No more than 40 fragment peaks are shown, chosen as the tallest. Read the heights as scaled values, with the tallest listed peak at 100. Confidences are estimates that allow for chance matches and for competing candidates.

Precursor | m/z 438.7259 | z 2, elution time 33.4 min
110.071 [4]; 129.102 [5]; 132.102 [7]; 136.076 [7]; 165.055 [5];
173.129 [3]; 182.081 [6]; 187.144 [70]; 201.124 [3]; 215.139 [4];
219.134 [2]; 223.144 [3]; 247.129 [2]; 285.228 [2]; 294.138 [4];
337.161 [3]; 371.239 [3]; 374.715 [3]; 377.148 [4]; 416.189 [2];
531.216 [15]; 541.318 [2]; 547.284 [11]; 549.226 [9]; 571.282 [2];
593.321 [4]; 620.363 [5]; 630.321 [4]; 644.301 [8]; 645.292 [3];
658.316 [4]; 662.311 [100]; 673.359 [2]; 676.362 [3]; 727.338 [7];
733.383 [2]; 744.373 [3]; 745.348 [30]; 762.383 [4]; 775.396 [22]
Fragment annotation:
132.102,y(1)
247.129,y(2)
547.284,y(5)
662.311,y(6)
775.396,y(7)
215.139,b(2)
630.321,b(6)
745.348,b(7)
644.301,y(6)-H2O
727.338,b(7)-H2O
187.144,a(2)
416.189,internal-DRSG
Suggested sequence: TLDRSGDL
Estimated confidence: 0.99
Precursor error: +2.7 ppm
Share of listed intensity explained: 70%
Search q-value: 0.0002
From protein: Catenin delta-1 (CTNND1, O60716)
Organism: Homo sapiens

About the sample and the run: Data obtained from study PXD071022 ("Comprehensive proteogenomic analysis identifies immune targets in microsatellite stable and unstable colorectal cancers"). Origin (species): Homo sapiens. Experimental condition: material: primary tumor tissue (colon); clinical group: colorectal adenocarcinoma; extract: HLA class I peptides (W6/32 immunoprecipitation). The peptides under study were measured in the absence of a protease digestion step. Source instrument: Orbitrap Ascend.